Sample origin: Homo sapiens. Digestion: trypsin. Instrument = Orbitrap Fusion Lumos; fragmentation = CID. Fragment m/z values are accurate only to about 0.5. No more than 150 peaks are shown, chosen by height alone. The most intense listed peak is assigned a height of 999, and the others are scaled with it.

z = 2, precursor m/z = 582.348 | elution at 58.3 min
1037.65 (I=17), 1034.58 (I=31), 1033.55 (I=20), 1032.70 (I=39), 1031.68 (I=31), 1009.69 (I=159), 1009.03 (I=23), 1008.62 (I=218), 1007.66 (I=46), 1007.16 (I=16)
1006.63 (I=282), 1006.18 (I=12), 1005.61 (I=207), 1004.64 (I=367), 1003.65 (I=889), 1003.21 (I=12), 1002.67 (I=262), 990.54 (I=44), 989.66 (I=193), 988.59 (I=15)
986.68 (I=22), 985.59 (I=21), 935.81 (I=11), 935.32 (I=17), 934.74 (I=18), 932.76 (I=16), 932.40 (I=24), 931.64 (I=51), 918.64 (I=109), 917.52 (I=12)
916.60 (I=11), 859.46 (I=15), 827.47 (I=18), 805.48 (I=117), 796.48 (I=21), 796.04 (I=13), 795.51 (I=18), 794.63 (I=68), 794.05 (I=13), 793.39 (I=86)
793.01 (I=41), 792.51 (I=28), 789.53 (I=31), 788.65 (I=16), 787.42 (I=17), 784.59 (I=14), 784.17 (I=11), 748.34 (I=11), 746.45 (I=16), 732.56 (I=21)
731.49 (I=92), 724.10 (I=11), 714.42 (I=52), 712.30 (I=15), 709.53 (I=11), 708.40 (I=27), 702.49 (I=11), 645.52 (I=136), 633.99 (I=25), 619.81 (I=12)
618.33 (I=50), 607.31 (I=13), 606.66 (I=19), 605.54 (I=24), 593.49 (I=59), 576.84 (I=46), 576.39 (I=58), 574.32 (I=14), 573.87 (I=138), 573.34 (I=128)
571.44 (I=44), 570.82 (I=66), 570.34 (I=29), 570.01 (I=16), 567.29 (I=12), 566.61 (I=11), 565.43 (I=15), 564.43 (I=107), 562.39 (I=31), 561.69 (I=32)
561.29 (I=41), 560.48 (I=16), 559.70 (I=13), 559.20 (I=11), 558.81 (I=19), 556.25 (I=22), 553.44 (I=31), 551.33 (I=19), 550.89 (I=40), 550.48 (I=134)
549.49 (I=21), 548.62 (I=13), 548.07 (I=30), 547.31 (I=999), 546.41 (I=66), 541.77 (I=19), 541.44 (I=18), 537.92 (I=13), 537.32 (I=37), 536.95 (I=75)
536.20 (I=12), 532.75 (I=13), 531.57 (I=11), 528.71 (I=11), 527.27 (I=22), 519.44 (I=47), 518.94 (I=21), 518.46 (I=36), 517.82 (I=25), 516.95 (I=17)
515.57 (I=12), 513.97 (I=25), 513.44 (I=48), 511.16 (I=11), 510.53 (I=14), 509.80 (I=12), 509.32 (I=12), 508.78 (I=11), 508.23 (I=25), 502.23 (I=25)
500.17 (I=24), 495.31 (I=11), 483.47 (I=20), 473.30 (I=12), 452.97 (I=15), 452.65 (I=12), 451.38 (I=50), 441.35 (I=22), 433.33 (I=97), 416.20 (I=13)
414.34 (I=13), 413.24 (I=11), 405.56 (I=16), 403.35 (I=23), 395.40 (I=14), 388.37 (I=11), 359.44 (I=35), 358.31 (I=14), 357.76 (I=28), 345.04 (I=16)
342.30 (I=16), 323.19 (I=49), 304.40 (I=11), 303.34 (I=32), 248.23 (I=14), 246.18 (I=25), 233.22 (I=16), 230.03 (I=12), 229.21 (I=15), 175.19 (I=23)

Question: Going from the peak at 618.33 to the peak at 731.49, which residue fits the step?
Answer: Difference 113.16, in line with leucine or isoleucine (L/I) (residue mass 113.08).

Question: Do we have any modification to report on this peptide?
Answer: Yes. Present: a TMTpro tag on the N-terminus and carbamidomethylation on C4.

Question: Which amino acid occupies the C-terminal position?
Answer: R, arginine.

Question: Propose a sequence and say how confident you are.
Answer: (tmtpro)-QLVC(cam)LAR
Chance of being right: 0.99

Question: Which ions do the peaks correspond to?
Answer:
ion	m/z
y1	175.19
y2	246.18
y3	359.44
y5	618.33
y6	731.49
b1	433.33
b2	546.41
b3	645.52
b4	805.48
b5	918.64
b6	989.66
y6-17	714.42
a2	518.46
parent-18(2+)	573.34
y6 M+1	732.56
b6 M+1	990.54